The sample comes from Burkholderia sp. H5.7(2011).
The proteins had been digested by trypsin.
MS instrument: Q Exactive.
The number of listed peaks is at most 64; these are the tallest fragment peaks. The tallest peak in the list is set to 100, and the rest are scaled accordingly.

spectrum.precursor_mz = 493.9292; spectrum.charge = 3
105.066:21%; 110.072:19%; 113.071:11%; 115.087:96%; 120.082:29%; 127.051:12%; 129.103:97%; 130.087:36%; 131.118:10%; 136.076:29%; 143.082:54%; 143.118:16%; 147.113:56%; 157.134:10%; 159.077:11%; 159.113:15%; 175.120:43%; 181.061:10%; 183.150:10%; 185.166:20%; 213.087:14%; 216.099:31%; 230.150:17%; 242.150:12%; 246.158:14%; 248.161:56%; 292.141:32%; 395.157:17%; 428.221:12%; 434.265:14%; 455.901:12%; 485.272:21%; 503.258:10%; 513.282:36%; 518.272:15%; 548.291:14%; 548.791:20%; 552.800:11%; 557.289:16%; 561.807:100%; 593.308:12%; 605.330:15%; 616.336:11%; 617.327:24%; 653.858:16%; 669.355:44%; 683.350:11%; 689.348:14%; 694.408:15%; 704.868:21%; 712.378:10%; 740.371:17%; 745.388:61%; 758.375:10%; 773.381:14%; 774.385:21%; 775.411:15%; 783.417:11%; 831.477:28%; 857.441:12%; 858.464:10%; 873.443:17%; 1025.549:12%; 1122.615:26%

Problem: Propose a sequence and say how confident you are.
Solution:
  AASQPH(cam)HFLSVTK (prob. 85%)

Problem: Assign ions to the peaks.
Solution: imm H = 110.072; a2 = 115.087; imm F = 120.082; y1-H2O = 129.103; y1-NH3 = 130.087; b2 = 143.082; y1 = 147.113; internal AS = 159.077; internal SQ = 216.099; y2-H2O = 230.150; y2 = 248.161; internal PH(cam) = 292.141; y4 = 434.265; y8 2+ = 513.282; y9-H2O 2+ = 552.800; y9 2+ = 561.807; y10-NH3 2+ = 617.327; y11 2+ = 669.355; y6 = 694.408; y12 2+ = 704.868; y7 = 831.477; y8 = 1025.549; y9 = 1122.615

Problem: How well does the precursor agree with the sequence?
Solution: m/z calculated: 493.9283. Resulting error: +1.9 ppm.

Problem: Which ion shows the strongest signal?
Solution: Peak at m/z 561.807, assigned y9 2+: the last 9 residues (PHHFLSVTK), charge 2+.